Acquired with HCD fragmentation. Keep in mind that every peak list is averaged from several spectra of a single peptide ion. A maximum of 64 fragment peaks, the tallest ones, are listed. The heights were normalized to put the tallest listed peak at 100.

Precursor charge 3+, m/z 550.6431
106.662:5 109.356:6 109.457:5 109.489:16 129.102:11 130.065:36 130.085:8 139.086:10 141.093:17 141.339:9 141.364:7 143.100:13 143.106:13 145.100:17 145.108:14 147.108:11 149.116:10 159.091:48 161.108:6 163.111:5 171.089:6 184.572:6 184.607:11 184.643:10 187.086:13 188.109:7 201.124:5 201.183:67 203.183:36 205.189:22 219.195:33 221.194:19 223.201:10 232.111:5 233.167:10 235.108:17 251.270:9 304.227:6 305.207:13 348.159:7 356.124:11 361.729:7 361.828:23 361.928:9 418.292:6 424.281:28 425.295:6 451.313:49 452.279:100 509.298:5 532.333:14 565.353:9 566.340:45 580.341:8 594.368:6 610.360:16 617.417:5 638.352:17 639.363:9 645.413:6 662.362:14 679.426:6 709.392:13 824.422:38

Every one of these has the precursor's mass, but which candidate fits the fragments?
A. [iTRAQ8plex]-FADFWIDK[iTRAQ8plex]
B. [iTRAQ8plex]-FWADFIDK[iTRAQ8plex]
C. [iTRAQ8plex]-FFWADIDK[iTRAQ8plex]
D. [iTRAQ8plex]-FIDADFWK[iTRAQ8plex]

It is B, [iTRAQ8plex]-FWADFIDK[iTRAQ8plex].

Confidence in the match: very high
Explained peaks:
159.091 → Imm-W
305.207 → cleaved tag
424.281 → a1+
451.313 → y1+
452.279 → b1+
566.340 → y2+
610.360 → a2+
638.352 → b2+
639.363 → b2+ isotope
679.426 → y3+
709.392 → b3+
824.422 → b4+